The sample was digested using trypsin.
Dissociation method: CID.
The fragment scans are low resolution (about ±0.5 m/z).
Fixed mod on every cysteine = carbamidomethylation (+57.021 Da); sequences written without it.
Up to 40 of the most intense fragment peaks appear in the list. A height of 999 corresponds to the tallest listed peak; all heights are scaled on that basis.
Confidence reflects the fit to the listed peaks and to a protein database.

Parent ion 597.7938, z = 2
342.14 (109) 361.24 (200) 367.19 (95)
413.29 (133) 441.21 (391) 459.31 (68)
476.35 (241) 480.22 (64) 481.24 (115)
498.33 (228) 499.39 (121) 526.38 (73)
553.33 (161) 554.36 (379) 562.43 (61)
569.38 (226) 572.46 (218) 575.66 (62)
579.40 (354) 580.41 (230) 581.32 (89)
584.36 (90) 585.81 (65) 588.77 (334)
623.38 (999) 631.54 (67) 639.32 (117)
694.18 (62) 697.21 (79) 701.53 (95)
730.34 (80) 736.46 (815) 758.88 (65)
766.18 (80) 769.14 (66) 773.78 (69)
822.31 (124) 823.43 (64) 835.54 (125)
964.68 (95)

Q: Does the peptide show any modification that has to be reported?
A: None to report.

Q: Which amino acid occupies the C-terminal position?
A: R (arginine).

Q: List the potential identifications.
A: ETEVIFDWR (prob. 99%)

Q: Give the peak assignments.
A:
| m/z | ion |
|---|---|
| 342.14 | b3-H2O |
| 361.24 | y2 |
| 441.21 | b4-H2O |
| 476.35 | y3 |
| 554.36 | b5-H2O |
| 572.46 | b5 |
| 588.77 | prec-H2O++ |
| 623.38 | y4 |
| 701.53 | b6-H2O |
| 736.46 | y5 |
| 835.54 | y6 |
| 964.68 | y7 |

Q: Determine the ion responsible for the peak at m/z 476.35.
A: Ion y3 is the peak at m/z 476.35: the last 3 residues (DWR), charge 1+.

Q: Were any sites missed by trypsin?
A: There are none.

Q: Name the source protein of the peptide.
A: cysteine-S-conjugate beta-lyase (NWMN_0350, A0A0H3K6W7), residues 6 to 14.